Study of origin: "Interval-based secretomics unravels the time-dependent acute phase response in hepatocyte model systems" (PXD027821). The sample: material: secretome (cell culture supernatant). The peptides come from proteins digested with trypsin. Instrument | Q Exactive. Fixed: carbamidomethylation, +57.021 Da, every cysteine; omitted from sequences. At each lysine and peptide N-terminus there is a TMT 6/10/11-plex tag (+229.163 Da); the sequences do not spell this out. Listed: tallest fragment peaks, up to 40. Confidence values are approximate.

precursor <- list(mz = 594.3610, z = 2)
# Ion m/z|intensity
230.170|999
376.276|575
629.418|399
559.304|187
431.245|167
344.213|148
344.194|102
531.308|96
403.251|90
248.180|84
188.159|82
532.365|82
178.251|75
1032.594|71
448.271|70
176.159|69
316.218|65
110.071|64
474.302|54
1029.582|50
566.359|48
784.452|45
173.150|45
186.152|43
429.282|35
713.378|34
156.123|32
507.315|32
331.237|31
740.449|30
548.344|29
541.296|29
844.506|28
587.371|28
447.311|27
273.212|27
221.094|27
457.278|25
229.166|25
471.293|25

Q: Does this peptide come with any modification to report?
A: Negative.

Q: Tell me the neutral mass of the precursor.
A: Multiplying (m/z − 1.00728) by 2 gives a neutral mass of 1186.707 Da.

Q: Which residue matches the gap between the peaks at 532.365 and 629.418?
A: Subtraction gives 97.053, which matches the residue mass of proline (P) (97.053).

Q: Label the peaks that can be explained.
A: 230.170 = whole tag, 316.218 = a1, 344.213 = b1, 376.276 = y1, 403.251 = a2, 431.245 = b2, 531.308 = a3, 532.365 = y3, 541.296 = b3-H2O, 559.304 = b3, 629.418 = y4, 713.378 = b5, 740.449 = y5-NH3, 844.506 = y6

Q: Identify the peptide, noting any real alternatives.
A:
* NSQPGVK 99%

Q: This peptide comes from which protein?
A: RNA-binding protein 34 (RBM34, P42696), residues 145 to 151.

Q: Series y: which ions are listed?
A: y1, y3, y4 and y6.